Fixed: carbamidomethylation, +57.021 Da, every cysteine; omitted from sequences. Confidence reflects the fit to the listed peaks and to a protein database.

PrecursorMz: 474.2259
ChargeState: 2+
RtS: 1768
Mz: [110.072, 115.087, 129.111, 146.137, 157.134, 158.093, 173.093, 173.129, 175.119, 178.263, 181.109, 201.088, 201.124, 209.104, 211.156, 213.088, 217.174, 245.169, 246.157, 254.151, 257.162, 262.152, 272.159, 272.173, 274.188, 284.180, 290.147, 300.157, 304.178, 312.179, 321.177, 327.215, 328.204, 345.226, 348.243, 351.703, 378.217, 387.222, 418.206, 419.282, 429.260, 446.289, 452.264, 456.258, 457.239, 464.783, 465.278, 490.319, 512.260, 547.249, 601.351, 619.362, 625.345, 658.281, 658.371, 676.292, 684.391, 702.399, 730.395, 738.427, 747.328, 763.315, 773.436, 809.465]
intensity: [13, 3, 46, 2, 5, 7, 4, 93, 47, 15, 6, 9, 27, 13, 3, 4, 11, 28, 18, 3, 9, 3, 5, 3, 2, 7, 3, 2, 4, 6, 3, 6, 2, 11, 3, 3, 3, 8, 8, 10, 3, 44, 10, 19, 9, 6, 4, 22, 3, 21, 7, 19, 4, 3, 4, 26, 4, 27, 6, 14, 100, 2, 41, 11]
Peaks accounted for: 175.119: y(1) +R | 290.147: y(2) +D | 418.206: y(3) +Q | 547.249: y(4) +E | 676.292: y(5) +E | 747.328: y(6) +A | 201.124: b(2) +SL | 272.159: b(3) +A | 158.093: y(1)-NH3 | 658.281: y(5)-H2O | 254.151: b(3)-H2O | 173.129: a(2)
Candidates, best first:
- SLAEEQDR | very high, 99%
Elemental formula: C37H62N12O17 | Theoretical neutral mass: 946.4356 Da | Precursor error: +1.7 ppm | Explained intensity: 39% | Protein match: Nucleotidyltransferase protein (RHE_CH00725, Q2KC96) | Position in protein: 251-258 | Precursor neutral mass: 946.437 Da | Order taken from the database: S1-L2
Probable co-eluting peptide: HALLAEHR (2+, m/z 473.77): 209.104: b(2) | 312.179: y(2) | 512.260: y(4) | 625.345: y(5) | 738.427: y(6) | 809.465: y(7)

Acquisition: Sample organism: Rhizobium etli CFN 42. Sample details: strain: CFN42; material: free-living cells; setting: free-living culture; time: 6 h growth; medium: minimal medium with ammonium chloride and succinate. Enzyme: trypsin. Peptides were fragmented with HCD and the spectra were recorded on LTQ.